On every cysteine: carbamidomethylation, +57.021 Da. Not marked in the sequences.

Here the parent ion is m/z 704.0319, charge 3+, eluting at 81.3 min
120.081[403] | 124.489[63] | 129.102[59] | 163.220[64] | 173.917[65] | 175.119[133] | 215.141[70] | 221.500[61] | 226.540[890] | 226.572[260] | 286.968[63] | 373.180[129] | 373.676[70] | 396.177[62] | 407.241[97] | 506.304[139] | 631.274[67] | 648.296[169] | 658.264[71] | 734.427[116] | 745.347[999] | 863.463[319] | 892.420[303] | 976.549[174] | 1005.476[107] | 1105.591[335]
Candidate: AVVHVLDELEIFPNETER
Chance of being right: 0.99
PTMs: none
Molecular formula: C94H148N24O31
Share of listed intensity explained: 61%
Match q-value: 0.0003
Observed mass: 2109.074 Da
Order not shown by the fragments: A1-H4, V5-D7, N14-E17
Fragment ions:
120.081[403] <imm. F> | 124.489[63] <unassigned> | 129.102[59] <unassigned> | 163.220[64] <unassigned> | 173.917[65] <unassigned> | 175.119[133] <y1> | 215.141[70] <unassigned> | 221.500[61] <unassigned> | 226.540[890] <unassigned> | 226.572[260] <unassigned> | 286.968[63] <unassigned> | 373.180[129] <y6++> | 373.676[70] <unassigned> | 396.177[62] <unassigned> | 407.241[97] <b4> | 506.304[139] <unassigned> | 631.274[67] <y5-NH3> | 648.296[169] <y5> | 658.264[71] <unassigned> | 734.427[116] <b7> | 745.347[999] <y6> | 863.463[319] <b8> | 892.420[303] <y7> | 976.549[174] <b9> | 1005.476[107] <unassigned> | 1105.591[335] <b10>

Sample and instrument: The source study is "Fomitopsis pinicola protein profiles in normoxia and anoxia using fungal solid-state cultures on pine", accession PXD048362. The material is from Fomitopsis pinicola. Cleaved with trypsin. The peptides were measured on Orbitrap Exploris 480.